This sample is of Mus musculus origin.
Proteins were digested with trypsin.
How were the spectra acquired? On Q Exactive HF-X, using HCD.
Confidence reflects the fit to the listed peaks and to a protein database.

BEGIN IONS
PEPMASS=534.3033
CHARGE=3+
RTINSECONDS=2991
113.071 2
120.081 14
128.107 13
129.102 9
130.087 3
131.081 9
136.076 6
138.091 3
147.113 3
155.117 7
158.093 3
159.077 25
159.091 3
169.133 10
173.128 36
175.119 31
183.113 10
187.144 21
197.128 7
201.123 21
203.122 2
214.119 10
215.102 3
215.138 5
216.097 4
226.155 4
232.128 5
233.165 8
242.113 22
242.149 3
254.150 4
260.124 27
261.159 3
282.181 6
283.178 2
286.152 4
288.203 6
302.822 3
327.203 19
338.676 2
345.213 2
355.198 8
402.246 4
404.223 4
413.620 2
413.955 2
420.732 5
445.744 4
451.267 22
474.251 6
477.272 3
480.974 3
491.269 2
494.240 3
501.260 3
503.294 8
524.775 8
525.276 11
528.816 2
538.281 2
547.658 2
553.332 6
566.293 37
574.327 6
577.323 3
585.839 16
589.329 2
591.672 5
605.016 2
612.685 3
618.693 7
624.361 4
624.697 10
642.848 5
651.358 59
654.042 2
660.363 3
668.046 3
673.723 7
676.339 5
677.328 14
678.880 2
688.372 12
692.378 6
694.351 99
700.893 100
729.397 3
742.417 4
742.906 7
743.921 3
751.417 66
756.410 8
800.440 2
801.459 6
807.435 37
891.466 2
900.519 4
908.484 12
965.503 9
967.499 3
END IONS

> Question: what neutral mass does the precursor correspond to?
That works out to 1599.888 Da: (m/z − 1.00728) × 3.

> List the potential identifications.
VTVMNRVLNATVQR
ID confidence: very strong

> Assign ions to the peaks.
ion	m/z
y1-17	158.093
a2	173.128
y1	175.119
b2-18	183.113
b2	201.123
b3-18	282.181
y2-17	286.152
internal VLN	327.203
y3	402.246
internal VMNR	501.260
y4	503.294
y9^2+	528.816
y5	574.327
y10-17^2+	577.323
y10^2+	585.839
y11-17^2+	642.848
y11^2+	651.358
y6	688.372
y12-17^2+	692.378
y12^2+	700.893
y13-18^2+	742.417
y13-17^2+	742.906
y13^2+	751.417
b7	800.440
y7	801.459
y8	900.519
Probably co-isolated: TGTIQDYIR, charge 2, m/z 533.78; its peaks: b2 159.077, b3 260.124, y2 288.203, y3 451.267, y4 566.293, y5 694.351, y6 807.435, y7 908.484, y8 965.503